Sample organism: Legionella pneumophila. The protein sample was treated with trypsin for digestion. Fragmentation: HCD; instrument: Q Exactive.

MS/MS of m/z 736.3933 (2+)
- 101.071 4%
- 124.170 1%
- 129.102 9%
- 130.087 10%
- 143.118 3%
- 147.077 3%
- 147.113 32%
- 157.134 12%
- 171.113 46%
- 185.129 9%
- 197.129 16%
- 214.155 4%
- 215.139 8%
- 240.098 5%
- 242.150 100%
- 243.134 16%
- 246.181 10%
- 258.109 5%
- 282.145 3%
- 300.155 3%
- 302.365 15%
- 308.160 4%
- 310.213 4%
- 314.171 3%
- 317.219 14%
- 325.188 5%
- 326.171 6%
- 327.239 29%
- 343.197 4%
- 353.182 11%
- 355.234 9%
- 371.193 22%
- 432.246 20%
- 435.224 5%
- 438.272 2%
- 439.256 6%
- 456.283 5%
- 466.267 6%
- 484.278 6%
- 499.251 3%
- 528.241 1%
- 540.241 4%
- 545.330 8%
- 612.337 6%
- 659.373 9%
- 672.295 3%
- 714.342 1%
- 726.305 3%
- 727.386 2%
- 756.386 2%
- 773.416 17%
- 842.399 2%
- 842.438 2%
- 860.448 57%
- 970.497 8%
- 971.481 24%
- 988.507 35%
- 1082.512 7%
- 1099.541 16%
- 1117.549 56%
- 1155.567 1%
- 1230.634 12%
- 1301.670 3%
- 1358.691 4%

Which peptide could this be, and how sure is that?
LGALEQSNNLDAVK, 0.99

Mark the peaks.
imm(Q) at 101.071, y1-H2O at 129.102, y1-NH3 at 130.087, a2 at 143.118, y1 at 147.113, int AL-CO at 157.134, b2 at 171.113, int AL at 185.129, a3 at 214.155, int LE-CO at 215.139, int EQ-H2O at 240.098, b3 at 242.150, int LE at 243.134, y2 at 246.181, int EQ at 258.109, int LDA at 300.155, int ALE at 314.171, y3 at 317.219, a4 at 327.239, int LEQ-H2O at 353.182, b4 at 355.234, int LEQ at 371.193, y4 at 432.246, a5 at 456.283, b5-H2O at 466.267, b5 at 484.278, y5 at 545.330, b6 at 612.337, y6 at 659.373, precursor-H2O++ at 727.386, y7-NH3 at 756.386, y7 at 773.416, y8-H2O at 842.438, y8 at 860.448, y9-H2O at 970.497, y9-NH3 at 971.481, y9 at 988.507, y10-H2O at 1099.541, y10 at 1117.549, b11 at 1155.567, y11 at 1230.634, y12 at 1301.670, y13 at 1358.691

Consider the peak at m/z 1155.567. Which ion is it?
Assignment for m/z 1155.567: b11, i.e. the first 11 residues (LGALEQSNNLD), charge 1+.

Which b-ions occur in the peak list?
b2, b3, b4, b5, b6 and b11.

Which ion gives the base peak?
m/z 242.150: b3, the first 3 residues (LGA), charge 1+.